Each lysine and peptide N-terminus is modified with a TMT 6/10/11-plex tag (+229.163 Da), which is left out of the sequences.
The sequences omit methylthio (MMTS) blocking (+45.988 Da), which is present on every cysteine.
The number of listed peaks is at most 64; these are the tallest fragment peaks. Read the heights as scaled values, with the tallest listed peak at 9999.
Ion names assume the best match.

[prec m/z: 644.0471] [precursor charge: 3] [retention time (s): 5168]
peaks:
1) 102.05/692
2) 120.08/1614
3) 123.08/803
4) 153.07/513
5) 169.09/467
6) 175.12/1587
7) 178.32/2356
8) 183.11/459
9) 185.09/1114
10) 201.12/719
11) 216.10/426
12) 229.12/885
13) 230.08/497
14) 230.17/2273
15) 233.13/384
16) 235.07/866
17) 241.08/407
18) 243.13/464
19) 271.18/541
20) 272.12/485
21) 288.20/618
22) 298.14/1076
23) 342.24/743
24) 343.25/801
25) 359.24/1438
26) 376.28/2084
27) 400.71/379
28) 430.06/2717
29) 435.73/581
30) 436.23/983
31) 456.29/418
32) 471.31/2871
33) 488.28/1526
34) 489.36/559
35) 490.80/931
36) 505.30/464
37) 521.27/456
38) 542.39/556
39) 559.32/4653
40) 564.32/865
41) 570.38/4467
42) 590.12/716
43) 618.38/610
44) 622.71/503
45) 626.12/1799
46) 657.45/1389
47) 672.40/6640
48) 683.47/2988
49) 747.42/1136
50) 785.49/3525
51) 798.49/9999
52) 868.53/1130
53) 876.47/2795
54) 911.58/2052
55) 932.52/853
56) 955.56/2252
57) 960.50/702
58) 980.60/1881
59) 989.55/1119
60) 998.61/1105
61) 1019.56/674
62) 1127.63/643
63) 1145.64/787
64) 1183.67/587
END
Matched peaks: 175.12 [y1]; 288.20 [y2]; 359.24 [y3]; 488.28 [y4]; 559.32 [y5]; 672.40 [y6]; 785.49 [y7]; 932.52 [y8]; 1019.56 [y9]; 343.25 [b1]; 471.31 [b2]; 570.38 [b3]; 683.47 [b4]; 798.49 [b5]; 911.58 [b6]; 998.61 [b7]; 1145.64 [b8]; 271.18 [y2-NH3]; 868.53 [y8-CH4SO]; 955.56 [y9-CH4SO]; 1183.67 [y11-CH4SO]; 980.60 [b7-H2O]; 1127.63 [b8-H2O]; 542.39 [a3]; 622.71 [precursor-CH4SO+++]; 183.11 [internal-IS-H2O]; 201.12 [internal-IS]; 229.12 [internal-ID]; 235.07 [internal-SM(+15.99)]; 272.12 [internal-AEA]; 102.05 [immonium E]; 230.17 [tag ion]
Likeliest peptide: IQVIDISM(+15.99)ILAEAIR
Probability: 99%
Calculated mass: 1929.1172 Da; Measured neutral mass: 1929.119 Da; Residues the ladder does not order: none

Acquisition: The sample under study is from Mus musculus. The sample: strain: C57BL/6J; material: quadriceps muscle; extract: TiO2 phosphopeptide enrichment (acetyl-lysine flow-through); sex: male; mixed groups: young, aged, aged + Corylin, pooled reference. Digest: trypsin. The experiment used Orbitrap Fusion Lumos as its mass spectrometer.